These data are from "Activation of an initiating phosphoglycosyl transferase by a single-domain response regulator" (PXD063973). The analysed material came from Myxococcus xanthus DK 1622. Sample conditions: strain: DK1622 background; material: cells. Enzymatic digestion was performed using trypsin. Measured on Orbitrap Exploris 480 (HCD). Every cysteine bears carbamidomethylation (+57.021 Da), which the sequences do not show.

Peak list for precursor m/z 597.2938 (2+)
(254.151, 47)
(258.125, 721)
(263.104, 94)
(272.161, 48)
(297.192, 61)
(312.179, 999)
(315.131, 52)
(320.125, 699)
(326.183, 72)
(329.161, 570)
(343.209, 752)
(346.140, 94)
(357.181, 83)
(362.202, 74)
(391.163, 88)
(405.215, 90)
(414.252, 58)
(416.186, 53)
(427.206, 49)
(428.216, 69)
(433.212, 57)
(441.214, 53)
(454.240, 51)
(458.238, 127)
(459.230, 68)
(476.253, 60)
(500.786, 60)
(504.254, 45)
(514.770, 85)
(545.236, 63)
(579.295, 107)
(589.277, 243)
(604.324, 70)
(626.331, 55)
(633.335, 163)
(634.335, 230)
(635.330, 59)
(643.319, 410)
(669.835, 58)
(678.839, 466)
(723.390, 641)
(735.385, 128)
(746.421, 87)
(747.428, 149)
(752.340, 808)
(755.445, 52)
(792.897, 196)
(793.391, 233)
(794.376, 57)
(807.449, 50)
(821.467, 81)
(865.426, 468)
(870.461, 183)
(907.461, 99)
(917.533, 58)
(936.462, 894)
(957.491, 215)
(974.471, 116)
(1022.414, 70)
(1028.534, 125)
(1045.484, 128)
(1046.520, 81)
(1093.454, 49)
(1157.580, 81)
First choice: AWAIYMDPAR [99%]
Modified residues: none; Elemental formula: C55H80N14O14S; Intensity explained: 39%; Source protein: DnaJ domain protein (MXAN_2049, Q1DAP5); Neutral mass: 1192.573 Da; Residues whose order the peaks leave open: A1-W2, P8-R10
Matched peaks: 258.125 -> b2, 326.183 -> y3-17, 329.161 -> b3, 343.209 -> y3, 433.212 -> y7^2, 441.214 -> y4-17, 458.238 -> y4, 589.277 -> y5, 752.340 -> y6, 865.426 -> y7, 936.462 -> y8